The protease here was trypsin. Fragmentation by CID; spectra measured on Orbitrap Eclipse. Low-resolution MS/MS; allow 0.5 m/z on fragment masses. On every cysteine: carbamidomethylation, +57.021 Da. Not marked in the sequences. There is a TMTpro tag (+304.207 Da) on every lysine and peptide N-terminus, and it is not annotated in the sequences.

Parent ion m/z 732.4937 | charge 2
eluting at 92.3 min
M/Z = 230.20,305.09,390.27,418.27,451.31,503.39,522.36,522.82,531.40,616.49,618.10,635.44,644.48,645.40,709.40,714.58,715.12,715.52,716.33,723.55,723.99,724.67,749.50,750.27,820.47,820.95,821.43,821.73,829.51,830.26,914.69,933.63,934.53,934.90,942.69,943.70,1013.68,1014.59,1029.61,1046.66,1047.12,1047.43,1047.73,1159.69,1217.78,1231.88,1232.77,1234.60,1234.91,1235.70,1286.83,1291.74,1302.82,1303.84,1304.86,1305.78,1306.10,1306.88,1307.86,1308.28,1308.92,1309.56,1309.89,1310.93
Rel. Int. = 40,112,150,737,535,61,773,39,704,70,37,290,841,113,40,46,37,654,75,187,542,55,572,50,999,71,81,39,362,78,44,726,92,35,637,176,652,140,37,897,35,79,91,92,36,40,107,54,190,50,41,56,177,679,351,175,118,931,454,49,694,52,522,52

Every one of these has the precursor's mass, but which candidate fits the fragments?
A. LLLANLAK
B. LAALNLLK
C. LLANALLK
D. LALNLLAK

Choice A (LLLANLAK). Matching b and y ions: 14 for A, 4 for B, 7 for C and 9 for D.

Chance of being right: 0.99
Ions assigned: 390.27 is a(1) | 418.27 is b(1) | 451.31 is y(1) | 503.39 is a(2) | 522.36 is y(2) | 531.40 is b(2) | 616.49 is a(3) | 635.44 is y(3) | 644.48 is b(3) | 645.40 is b(3) isotope | 715.52 is b(4) | 716.33 is b(4) isotope | 723.55 is precursor-H2O^2+ | 749.50 is y(4) | 820.47 is y(5) | 829.51 is b(5) | 914.69 is a(6) | 933.63 is y(6) | 934.53 is y(6) isotope | 942.69 is b(6) | 943.70 is b(6) isotope | 1013.68 is b(7) | 1014.59 is b(7) isotope | 1029.61 is y(7)-NH3 | 1046.66 is y(7)